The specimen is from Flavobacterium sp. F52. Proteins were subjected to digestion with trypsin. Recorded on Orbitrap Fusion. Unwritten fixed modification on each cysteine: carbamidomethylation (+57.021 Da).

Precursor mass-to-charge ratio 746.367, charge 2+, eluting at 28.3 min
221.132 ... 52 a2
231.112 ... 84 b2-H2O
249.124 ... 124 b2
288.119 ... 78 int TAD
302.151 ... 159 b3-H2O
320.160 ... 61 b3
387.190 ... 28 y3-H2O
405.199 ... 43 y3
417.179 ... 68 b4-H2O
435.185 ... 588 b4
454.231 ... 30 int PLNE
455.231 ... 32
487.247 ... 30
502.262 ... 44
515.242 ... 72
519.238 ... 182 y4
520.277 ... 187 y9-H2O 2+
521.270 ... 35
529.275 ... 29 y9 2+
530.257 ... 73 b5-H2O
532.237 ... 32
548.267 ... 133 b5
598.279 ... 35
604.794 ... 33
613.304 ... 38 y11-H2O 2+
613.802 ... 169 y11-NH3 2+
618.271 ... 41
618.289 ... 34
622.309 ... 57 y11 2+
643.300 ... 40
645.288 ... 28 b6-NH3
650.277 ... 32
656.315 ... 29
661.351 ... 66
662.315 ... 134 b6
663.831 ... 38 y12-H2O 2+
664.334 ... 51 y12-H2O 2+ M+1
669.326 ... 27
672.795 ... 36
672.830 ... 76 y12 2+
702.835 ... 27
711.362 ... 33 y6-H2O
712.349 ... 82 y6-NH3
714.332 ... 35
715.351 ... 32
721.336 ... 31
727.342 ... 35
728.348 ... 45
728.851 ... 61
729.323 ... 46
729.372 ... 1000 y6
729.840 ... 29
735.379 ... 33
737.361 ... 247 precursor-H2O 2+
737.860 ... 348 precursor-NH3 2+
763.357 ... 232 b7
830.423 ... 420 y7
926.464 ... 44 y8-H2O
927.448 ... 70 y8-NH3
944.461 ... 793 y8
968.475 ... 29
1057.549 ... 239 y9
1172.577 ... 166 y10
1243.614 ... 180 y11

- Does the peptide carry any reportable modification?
  No modifications to list.

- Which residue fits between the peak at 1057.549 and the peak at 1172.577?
  Gap: 115.028 | Match: aspartate (D) | Residue mass: 115.027

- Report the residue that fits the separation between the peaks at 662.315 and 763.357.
  Gap 101.042: threonine (T), residue mass 101.048.

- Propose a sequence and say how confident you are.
  #1 FTADINTPLNEEK | 99%